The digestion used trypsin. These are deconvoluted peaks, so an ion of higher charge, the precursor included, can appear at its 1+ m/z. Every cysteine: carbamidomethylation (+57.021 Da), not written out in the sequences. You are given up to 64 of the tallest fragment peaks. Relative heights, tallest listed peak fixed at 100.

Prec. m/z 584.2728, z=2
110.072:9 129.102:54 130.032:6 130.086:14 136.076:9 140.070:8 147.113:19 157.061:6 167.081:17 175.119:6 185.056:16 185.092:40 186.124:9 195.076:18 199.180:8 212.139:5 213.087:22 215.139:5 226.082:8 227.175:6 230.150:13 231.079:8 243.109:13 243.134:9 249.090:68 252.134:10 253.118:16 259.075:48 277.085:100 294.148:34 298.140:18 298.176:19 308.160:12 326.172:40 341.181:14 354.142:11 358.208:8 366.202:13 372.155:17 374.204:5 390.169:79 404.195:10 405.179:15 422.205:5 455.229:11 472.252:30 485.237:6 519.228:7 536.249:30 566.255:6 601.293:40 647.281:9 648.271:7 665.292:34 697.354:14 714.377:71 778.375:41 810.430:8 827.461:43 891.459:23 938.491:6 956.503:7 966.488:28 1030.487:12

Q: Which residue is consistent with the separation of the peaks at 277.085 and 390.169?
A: For a gap of 113.084, the match is leucine or isoleucine (L/I), with residue mass 113.084.

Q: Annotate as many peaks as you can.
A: 147.113 y_1, 294.148 y_2, 422.205 y_3, 536.249 y_4, 665.292 y_5, 778.375 y_6, 891.459 y_7, 277.085 b_2, 390.169 b_3, 129.102 y_1-H2O, 130.086 y_1-NH3, 230.150 y_2-CH4SO, 358.208 y_3-CH4SO, 404.195 y_3-H2O, 405.179 y_3-NH3, 472.252 y_4-CH4SO, 519.228 y_4-NH3, 601.293 y_5-CH4SO, 647.281 y_5-H2O, 648.271 y_5-NH3, 714.377 y_6-CH4SO, 827.461 y_7-CH4SO, 956.503 y_8-CH4SO, 213.087 b_2-CH4SO, 259.075 b_2-H2O, 326.172 b_3-CH4SO, 372.155 b_3-H2O, 485.237 b_4-H2O, 249.090 a_2, 199.180 internal LL-CO, 215.139 internal EL-CO, 227.175 internal LL, 243.109 internal NQ, 243.134 internal EL

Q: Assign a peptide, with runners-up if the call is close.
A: M(+15.99)ELLENQM(+15.99)K (very strong, 98%)

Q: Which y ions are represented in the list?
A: y1, y2, y3, y4, y5, y6 and y7.

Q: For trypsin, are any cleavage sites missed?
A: Missed sites: 0.

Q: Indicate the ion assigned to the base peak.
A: m/z 277.085 is due to b_2, that is, the first 2 residues (ME), charge 1+.

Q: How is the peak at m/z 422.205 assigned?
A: The annotation at m/z 422.205 is y_3, which stands for the last 3 residues (QMK), charge 1+.